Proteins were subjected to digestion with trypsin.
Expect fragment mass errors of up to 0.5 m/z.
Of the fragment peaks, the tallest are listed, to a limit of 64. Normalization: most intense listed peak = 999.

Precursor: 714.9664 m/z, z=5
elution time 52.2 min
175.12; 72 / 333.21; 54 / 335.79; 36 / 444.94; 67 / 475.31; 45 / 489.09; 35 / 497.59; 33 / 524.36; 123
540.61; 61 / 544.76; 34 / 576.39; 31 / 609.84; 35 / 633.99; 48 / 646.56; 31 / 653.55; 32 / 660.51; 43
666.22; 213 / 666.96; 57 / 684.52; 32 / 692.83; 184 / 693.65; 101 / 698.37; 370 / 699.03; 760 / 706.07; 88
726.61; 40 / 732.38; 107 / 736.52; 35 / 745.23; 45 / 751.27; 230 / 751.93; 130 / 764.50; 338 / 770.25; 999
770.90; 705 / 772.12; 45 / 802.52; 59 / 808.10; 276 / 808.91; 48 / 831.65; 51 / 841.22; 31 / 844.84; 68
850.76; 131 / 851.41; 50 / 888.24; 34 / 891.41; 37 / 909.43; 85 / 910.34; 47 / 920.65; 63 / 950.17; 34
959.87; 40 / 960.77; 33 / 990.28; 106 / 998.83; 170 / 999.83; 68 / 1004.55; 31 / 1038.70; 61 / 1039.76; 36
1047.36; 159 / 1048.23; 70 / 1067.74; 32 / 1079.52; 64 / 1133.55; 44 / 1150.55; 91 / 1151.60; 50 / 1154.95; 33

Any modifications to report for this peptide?
Yes, report oxidation on M7.

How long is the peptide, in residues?
35 residues.

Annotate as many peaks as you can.
ion	m/z
y1	175.12
y13++	706.07
y18++	998.83
y18+++	666.22
y19++	1047.36
y19+++	698.37
y20+++	732.38
y21+++	751.27
y22+++	770.25
y23+++	808.10
y25+++	850.76
b3	333.21
b5	475.31
b6	576.39
b9	909.43
b11	1079.52
b12	1150.55
b9-H2O	891.41
b10-H2O	1004.55
b12-NH3	1133.55
b9 iso1	910.34
b12 iso1	1151.60

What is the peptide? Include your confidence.
FGQAATM(ox)EGIGAIGGTPPAFNRPAPGAEFAPNKRR
Confidence: 99%
Runners-up: none in contention

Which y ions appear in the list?
y1, y13, y18, y19, y20, y21, y22, y23 and y25.